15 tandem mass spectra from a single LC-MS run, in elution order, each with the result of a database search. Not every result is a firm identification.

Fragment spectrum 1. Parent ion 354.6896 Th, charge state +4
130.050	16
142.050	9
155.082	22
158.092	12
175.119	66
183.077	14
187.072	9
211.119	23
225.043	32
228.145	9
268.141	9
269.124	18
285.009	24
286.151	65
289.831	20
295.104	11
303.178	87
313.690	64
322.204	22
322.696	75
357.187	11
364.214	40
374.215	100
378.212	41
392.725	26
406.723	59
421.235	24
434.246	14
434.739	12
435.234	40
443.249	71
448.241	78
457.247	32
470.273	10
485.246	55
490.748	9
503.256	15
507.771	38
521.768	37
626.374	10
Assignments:
ion	m/z
y1 +R	175.119
y2 +Q	303.178
y3 +A	374.215
y4 +E	503.256
b2 +AR	228.145
b4 +LE	470.273
b5 +R	626.374
b5(2+)	313.690
b6(2+) +Q[Deamidated]	378.212
b7(2+) +G	406.723
b8(2+) +T	457.247
b9(2+) +E	521.768
y1-NH3	158.092
y2-NH3	286.151
y3-NH3	357.187
y4-H2O	485.246
b2-NH3	211.119
b8-H2O(2+)	448.241
internal Q[Deamidated]G	187.072
Leading candidate: ARLERQ[Deamidated]GTEAQR 0.98
Mods: deamidation on Q6
Monoisotopic mass: 1414.7277 Da
Taxon: Homo sapiens

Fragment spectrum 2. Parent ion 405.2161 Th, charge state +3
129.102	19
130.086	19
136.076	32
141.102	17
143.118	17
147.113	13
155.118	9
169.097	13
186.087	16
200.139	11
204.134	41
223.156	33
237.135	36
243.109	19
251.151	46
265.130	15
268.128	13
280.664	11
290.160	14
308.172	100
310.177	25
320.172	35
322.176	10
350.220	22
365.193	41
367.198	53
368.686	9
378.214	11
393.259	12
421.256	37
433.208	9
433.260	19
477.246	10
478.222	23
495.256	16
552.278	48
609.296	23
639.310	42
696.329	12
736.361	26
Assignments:
ion	m/z
y1 +K	147.113
y2 +Y	310.177
y4 +GQ	495.256
y5 +G	552.278
y6 +S	639.310
y7 +P	736.361
y7(2+)	368.686
b3 +[Carbamidomethyl]-AVH	365.193
y1-H2O	129.102
y1-NH3	130.086
y4-H2O	477.246
y5-NH3(2+)	268.128
a2	200.139
internal GGQ	243.109
internal VHL	350.220
Y immonium	136.076
Leading candidate: [Carbamidomethyl]-AVHLPSGGQYK 0.50 / AVH[Carbamidomethyl]LPSGGQYK 0.15 / anything else 0.35
Too few site-determining ions to place the modification firmly.

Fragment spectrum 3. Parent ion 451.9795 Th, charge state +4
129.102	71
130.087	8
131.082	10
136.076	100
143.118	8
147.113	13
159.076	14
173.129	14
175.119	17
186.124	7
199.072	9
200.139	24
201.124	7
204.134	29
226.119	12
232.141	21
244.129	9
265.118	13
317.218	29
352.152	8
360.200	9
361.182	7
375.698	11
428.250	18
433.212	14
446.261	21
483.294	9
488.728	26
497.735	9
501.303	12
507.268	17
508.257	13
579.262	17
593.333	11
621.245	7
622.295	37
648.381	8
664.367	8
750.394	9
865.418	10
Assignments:
ion	m/z
y1 +K	147.113
y3 +GL	317.218
y4 +E	446.261
y9(2+)	497.735
y1-H2O	129.102
y1-NH3	130.087
y4-H2O	428.250
y9-H2O(2+)	488.728
a2	200.139
Leading candidate: NLHVVFTM[Oxidation]NP[Oxidation]SSEGLK 0.25 / NLH[Oxidation]VVFTM[Oxidation]NPSSEGLK 0.10 / anything else 0.65
Too few site-determining ions to place the modification firmly.

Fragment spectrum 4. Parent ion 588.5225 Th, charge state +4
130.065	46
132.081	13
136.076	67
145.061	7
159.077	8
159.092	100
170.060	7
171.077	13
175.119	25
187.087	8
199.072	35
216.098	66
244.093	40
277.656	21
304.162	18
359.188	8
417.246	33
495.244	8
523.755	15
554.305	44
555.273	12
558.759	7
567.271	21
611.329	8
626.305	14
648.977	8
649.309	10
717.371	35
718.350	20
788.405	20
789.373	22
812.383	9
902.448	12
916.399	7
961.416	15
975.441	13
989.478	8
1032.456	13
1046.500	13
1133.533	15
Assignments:
ion	m/z
y1 +R	175.119
y2 +E	304.162
y3 +I	417.246
y4 +H	554.305
y4(2+)	277.656
y5 +Y	717.371
y5(2+)	359.188
y6 +A	788.405
y7 +N	902.448
y8 +S	989.478
y8(2+)	495.244
y9 +G	1046.500
y9(2+)	523.755
y10 +S	1133.533
y10(2+)	567.271
y16(3+)	648.977
b2 +[Carbamidomethyl]-GE	244.093
b7	961.416
b8 +A	1032.456
y10-NH3(2+)	558.759
a2	216.098
internal SG	145.061
internal PRWDA	626.305
internal PRWDAW	812.383
Y immonium	136.076
W immonium	159.092
y16(3+)+i	649.309
Leading candidate: [Carbamidomethyl]-GEYPRWDAWSGSNAYHIER 0.65 / GE[Carbamidomethyl]YPRWDAWSGSNAYHIER 0.05 / anything else 0.30
Too few site-determining ions to place the modification firmly.

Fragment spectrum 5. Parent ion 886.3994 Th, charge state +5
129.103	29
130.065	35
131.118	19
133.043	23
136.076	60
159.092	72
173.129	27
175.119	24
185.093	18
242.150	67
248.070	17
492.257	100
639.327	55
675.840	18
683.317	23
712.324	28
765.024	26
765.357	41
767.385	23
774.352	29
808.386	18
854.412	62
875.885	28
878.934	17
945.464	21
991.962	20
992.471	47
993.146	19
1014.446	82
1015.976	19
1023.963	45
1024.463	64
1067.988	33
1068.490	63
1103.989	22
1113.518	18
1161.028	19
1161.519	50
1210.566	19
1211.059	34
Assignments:
ion	m/z
b2 +IQ	242.150
b12(2+)	675.840
y1-H2O	129.103
C(cam) immonium	133.043
Y immonium	136.076
Leading candidate: IQIFEKGDFSGQMYETTEDC[Carbamidomethyl]PSIM[Oxidation]EQFHMREIHSC[Carbamidomethyl]K with an M+3 precursor 0.20 / IQIFEKGDFSGQMYETTEDC[Carbamidomethyl]PSIMEQFHM[Oxidation]REIHSC[Carbamidomethyl]K with an M+3 precursor 0.15 / IQIFEKGDFSGQM[Oxidation]YETTEDC[Carbamidomethyl]PSIMEQFHMREIHSC[Carbamidomethyl]K with an M+3 precursor 0.10 / anything else 0.55
Too few site-determining ions to place the modification firmly.

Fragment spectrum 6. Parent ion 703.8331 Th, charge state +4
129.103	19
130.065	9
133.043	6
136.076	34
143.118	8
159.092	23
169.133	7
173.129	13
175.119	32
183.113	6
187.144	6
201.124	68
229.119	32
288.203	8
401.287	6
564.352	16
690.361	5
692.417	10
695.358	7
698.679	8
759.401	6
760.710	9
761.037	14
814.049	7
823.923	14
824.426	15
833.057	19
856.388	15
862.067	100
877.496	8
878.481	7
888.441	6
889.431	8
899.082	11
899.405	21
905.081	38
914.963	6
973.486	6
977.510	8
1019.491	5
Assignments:
ion	m/z
y1 +R	175.119
y2 +L	288.203
y3 +L	401.287
y4 +Y	564.352
y5 +Q	692.417
y7 +GQ	877.496
y11(2+)	690.361
y16(3+)	698.679
y17(3+) +W	760.710
y18(3+) +C[Carbamidomethyl]	814.049
y19(3+) +G	833.057
y20(3+) +S	862.067
y21(3+) +E	905.081
b2 +VE	229.119
y15-NH3(2+)	973.486
a2	201.124
C(cam) immonium	133.043
Y immonium	136.076
W immonium	159.092
Leading candidate: VESGC[Carbamidomethyl]WMLYERPNYQGQQYLLR, carrying a sodium ion in place of a proton (+21.982 Da) at an undetermined site 0.90
Taxon: Homo sapiens

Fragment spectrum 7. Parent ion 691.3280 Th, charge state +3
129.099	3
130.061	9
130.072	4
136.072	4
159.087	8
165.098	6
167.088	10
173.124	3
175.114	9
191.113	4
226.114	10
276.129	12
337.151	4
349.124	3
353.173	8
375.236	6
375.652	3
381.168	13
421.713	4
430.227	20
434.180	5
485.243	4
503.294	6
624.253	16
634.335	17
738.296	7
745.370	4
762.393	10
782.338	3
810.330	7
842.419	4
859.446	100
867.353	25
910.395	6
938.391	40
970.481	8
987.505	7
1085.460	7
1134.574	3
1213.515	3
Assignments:
ion	m/z
y3 +SLR	375.236
y4 +Q	503.294
y5 +M	634.335
y6 +Q	762.393
y7 +P	859.446
y7(2+)	430.227
y8 +Q	987.505
y9 +F	1134.574
b2 +H[Carbamidomethyl]W	381.168
b4 +NE	624.253
b5 +W	810.330
b6 +G	867.353
b6(2+)	434.180
b7 +A	938.391
b8 +F	1085.460
b9 +Q	1213.515
y6-NH3	745.370
y7-NH3	842.419
y7-NH3(2+)	421.713
y8-NH3	970.481
a2	353.173
a5	782.338
a7	910.395
Leading candidate: H[Carbamidomethyl]WNEWGAFQPQMQSLR 0.40 / [Carbamidomethyl]-HWNEWGAFQPQMQSLR 0.30 / anything else 0.30
Too few site-determining ions to place the modification firmly.

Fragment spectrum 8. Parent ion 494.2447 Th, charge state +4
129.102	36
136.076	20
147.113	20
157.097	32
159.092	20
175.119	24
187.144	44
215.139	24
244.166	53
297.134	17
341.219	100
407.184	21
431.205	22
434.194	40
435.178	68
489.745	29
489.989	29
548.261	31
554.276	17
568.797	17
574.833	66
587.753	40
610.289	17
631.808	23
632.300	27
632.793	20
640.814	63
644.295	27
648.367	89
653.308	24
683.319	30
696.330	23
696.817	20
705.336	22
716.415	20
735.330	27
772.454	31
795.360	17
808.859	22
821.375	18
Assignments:
ion	m/z
y1 +K	147.113
y2 +P	244.166
y3 +P	341.219
y10(2+)	568.797
y12(2+) +GS	640.814
y13(2+) +E	705.336
y1-H2O	129.102
y12-H2O(2+)	631.808
y12-NH3(2+)	632.300
y13-H2O(2+)	696.330
y13-NH3(2+)	696.817
b2-H2O	297.134
b3-H2O	434.194
b3-NH3	435.178
b4-NH3	548.261
b14-NH3(2+)	808.859
prec-H2O(4+)	489.745
prec-NH3(4+)	489.989
W immonium	159.092
Leading candidate: QWHLEGSFPVLATEPPK with a potassium ion in place of a proton (+37.956 Da) (unlocalised) 0.40 / anything else 0.60

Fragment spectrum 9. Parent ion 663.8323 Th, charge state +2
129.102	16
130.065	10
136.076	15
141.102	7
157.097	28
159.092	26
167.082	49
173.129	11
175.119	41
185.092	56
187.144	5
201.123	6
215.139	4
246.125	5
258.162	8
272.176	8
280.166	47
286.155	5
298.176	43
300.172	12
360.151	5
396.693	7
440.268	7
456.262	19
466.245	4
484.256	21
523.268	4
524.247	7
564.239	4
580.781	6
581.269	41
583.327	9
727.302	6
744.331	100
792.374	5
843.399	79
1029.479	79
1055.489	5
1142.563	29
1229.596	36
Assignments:
ion	m/z
y1 +R	175.119
y4 +FSD	524.247
y5 +G	581.269
y6 +Y	744.331
y7 +V	843.399
y8 +W	1029.479
y9 +L	1142.563
y10 +S	1229.596
b2 +PS	185.092
b3 +L	298.176
b4 +W	484.256
b5 +V	583.327
y3-NH3	360.151
y5-NH3	564.239
y6-NH3	727.302
b2-H2O	167.082
b3-H2O	280.166
b4-H2O	466.245
a2	157.097
a4	456.262
internal SL-CO	173.129
internal SL	201.123
internal WV-CO	258.162
internal LW-CO	272.176
internal WV	286.155
internal LW	300.172
Y immonium	136.076
W immonium	159.092
Leading candidate: PSLWVYGFSDR 0.99
Mods: none
Monoisotopic mass: 1325.6404 Da
Taxon: Homo sapiens
Termini: one end was not made by the enzyme

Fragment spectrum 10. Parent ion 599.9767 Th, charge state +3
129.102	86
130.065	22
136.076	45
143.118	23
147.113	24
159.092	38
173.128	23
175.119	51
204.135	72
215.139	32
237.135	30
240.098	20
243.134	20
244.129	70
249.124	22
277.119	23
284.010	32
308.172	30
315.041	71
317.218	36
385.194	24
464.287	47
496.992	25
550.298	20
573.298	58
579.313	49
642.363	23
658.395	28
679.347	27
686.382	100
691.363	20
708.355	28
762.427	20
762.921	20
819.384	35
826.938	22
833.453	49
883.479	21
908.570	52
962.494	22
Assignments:
ion	m/z
y1 +K	147.113
y2 +G	204.135
y3 +L	317.218
y4 +F	464.287
y5 +N[Deamidated]	579.313
y6 +E	708.355
b5	573.298
b6 +I	686.382
b7 +F	833.453
b8 +E	962.494
y1-H2O	129.102
y7-NH3	819.384
Leading candidate: DSRLTIFEQEN[Deamidated]FLGK 0.99
Mods: deamidation on N11
Monoisotopic mass: 1796.8945 Da
Taxon: Homo sapiens

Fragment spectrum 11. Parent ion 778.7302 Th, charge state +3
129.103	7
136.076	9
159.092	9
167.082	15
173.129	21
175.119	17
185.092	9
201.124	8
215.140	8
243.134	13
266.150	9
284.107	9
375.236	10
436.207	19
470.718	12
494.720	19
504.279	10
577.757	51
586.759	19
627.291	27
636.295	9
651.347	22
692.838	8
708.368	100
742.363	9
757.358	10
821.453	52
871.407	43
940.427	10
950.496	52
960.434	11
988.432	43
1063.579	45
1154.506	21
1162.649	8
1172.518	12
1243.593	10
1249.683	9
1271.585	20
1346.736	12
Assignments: none made
Leading candidate: none found

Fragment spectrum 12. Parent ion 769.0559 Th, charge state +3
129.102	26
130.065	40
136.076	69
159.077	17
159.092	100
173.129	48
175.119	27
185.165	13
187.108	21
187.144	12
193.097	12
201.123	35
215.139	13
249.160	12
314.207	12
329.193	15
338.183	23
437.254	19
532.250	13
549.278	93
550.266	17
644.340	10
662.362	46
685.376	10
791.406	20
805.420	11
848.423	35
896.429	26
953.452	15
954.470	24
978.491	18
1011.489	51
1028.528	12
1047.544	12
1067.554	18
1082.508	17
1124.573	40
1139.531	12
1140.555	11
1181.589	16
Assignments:
ion	m/z
y1 +R	175.119
y4 +PNY	549.278
y5 +L	662.362
y6 +E[Carbamidomethyl]	848.423
y7 +Y	1011.489
y8 +L	1124.573
b2 +SL	201.123
b3 +H	338.183
b4 +V	437.254
b8	896.429
b9 +W	1082.508
y4-NH3	532.250
a2	173.129
Y immonium	136.076
W immonium	159.092
Leading candidate: SLHVLEGC[Carbamidomethyl]WVLYE[Carbamidomethyl]LPNYR 0.75 / anything else 0.25

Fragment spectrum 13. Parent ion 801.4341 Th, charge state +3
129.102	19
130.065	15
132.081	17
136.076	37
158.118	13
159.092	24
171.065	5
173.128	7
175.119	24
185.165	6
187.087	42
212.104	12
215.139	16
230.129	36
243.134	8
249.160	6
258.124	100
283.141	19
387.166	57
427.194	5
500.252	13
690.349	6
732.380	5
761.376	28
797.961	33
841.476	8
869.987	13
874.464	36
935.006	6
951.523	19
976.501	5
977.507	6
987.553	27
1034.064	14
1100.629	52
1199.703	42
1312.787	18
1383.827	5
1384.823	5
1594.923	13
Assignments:
ion	m/z
y1 +R	175.119
y5	690.349
y6 +A	761.376
y7 +I	874.464
y8 +L	987.553
y9 +L	1100.629
y10 +V	1199.703
y11 +L	1312.787
y12 +A	1383.827
y14 +PN	1594.923
y14(2+)	797.961
y15(2+) +S	841.476
y16(2+) +G	869.987
y17(2+) +Y	951.523
b2 +AW	258.124
b3 +E	387.166
b4 +L	500.252
a2	230.129
internal PN	212.104
internal EL-CO	215.139
internal EL	243.134
internal PNA	283.141
Y immonium	136.076
W immonium	159.092
y12+i	1384.823
Leading candidate: AWELYGSPNALVLLIAQ[Deamidated]EKER with an M+1 precursor 0.90
Mods: deamidation on Q17
Monoisotopic mass: 2400.2689 Da
Taxon: Homo sapiens

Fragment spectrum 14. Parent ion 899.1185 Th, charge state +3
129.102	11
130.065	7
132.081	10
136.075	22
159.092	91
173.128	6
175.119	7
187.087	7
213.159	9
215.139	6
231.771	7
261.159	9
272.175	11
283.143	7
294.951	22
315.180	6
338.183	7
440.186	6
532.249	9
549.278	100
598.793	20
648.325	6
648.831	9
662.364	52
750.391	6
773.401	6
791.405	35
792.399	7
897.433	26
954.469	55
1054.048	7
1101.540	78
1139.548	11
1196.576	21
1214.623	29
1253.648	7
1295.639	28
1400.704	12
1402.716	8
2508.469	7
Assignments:
ion	m/z
y1 +R	175.119
y2 +Y	338.183
y4 +PN	549.278
y5 +L	662.364
y6 +E	791.405
y7 +Y	954.469
y8 +F	1101.540
y9 +I	1214.623
y10 +W	1400.704
y11(2+) +V	750.391
b7	897.433
b9 +LE	1139.548
b10 +G	1196.576
b10(2+)	598.793
b11 +V	1295.639
b11(2+)	648.325
y4-NH3	532.249
y6-H2O	773.401
a2	215.139
internal VL	213.159
internal IF	261.159
Y immonium	136.075
W immonium	159.092
Leading candidate: EIHSC[Carbamidomethyl]K[Carbamyl]VLEGVWIFYELPNYR 0.85 / anything else 0.15
Mods: carbamidomethylation on C5 and carbamylation on K6
Monoisotopic mass: 2694.3264 Da
Taxon: Homo sapiens

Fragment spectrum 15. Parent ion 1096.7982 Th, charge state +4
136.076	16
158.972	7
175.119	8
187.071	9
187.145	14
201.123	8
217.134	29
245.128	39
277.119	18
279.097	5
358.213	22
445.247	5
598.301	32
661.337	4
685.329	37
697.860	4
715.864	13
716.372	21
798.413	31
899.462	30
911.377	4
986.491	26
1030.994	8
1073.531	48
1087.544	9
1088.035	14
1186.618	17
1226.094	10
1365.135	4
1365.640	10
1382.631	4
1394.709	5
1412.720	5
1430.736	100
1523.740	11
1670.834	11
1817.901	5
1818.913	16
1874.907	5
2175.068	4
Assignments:
ion	m/z
y1 +R	175.119
y4 +PYY	598.301
y5 +S	685.329
y6 +I	798.413
y7 +T	899.462
y8 +S	986.491
y9 +S	1073.531
y10 +L	1186.618
y12 +PF	1430.736
y12(2+)	715.864
b12	1394.709
b12(2+)	697.860
b13 +Q[Deamidated]	1523.740
b14 +F	1670.834
b15 +F	1817.901
b16 +G	1874.907
b18(2+) +EG	1030.994
b19(2+) +L	1087.544
y12-H2O	1412.720
b6-H2O	661.337
a2	187.145
internal GE	187.071
internal LS	201.123
internal PF-CO	217.134
internal PF	245.128
internal Q[Deamidated]F	277.119
internal YD	279.097
internal LPF	358.213
internal PFLS	445.247
internal PSRLFD	716.372
Y immonium	136.076
Leading candidate: TLGPFYPSRLFDQ[Deamidated]FFGEGLFEYDLLPFLSSTISPYYR 0.90
Mods: deamidation on Q13
Monoisotopic mass: 4383.1456 Da
Taxon: Homo sapiens

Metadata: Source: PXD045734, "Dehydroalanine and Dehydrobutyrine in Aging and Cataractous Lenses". The analysed material came from Homo sapiens. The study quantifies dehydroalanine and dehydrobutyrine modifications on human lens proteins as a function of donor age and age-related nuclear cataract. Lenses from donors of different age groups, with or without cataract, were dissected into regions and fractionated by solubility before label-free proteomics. Lens regions homogenized and split into water-soluble, urea-soluble and urea-insoluble fractions; reduced, alkylated, trypsin-digested, STAGE-tip cleaned; nanoLC C18 90-min gradient, Q Exactive Plus, data-dependent HCD MS/MS. The sample: material: lens fiber cells; extract: urea-insoluble fraction; lens region: inner nucleus. Proteins were proteolysed with trypsin. Acquired with HCD fragmentation.